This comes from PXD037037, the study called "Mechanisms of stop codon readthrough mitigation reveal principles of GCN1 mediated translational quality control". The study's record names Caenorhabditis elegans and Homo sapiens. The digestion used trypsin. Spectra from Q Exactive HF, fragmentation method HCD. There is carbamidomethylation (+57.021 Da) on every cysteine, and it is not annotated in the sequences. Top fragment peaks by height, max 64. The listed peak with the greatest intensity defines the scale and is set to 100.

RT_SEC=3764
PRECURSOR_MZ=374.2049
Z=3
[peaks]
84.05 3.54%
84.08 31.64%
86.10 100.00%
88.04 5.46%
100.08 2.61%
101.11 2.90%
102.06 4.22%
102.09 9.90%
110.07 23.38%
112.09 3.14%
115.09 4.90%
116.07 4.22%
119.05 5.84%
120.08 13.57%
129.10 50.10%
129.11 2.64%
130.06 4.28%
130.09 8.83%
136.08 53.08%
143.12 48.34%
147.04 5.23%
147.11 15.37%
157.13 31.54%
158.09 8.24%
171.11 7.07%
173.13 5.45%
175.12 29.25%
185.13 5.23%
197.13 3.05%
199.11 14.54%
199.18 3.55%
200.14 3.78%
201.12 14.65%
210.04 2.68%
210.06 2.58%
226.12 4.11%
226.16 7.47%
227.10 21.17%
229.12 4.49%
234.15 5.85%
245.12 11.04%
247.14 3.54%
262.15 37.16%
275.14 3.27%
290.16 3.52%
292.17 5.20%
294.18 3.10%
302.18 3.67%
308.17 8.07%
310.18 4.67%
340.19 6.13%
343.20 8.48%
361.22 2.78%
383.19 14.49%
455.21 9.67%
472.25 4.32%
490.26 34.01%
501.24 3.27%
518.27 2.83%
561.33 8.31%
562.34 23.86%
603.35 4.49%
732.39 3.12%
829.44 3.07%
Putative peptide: YKPELDLSR
How sure: 99%
Mods: none
Error: +0.4 ppm
Source protein: Nucleolar GTP-binding protein 2 (ngp-1, Q9XXN4)
Position in protein: 190-198
Species: Caenorhabditis elegans
Order not fixed by the main ion series: Y1-K2, D6-L7
Ions assigned: 175.12 is y1, 262.15 is y2, 490.26 is y4, 603.35 is y5, 302.18 is y5 2+, 732.39 is y6, 829.44 is y7, 292.17 is b2, 158.09 is y1-NH3, 245.12 is y2-NH3, 472.25 is y4-H2O, 275.14 is b2-NH3, 501.24 is b4-NH3, 361.22 is a3, 340.19 is internal-PEL, 455.21 is internal-PELD, 84.05 is imm E-H2O, 84.08 is imm K-NH3, 86.10 is imm L/I, 88.04 is imm D, 101.11 is imm K, 102.06 is imm E, 112.09 is imm R-NH3, 129.11 is imm R, 136.08 is imm Y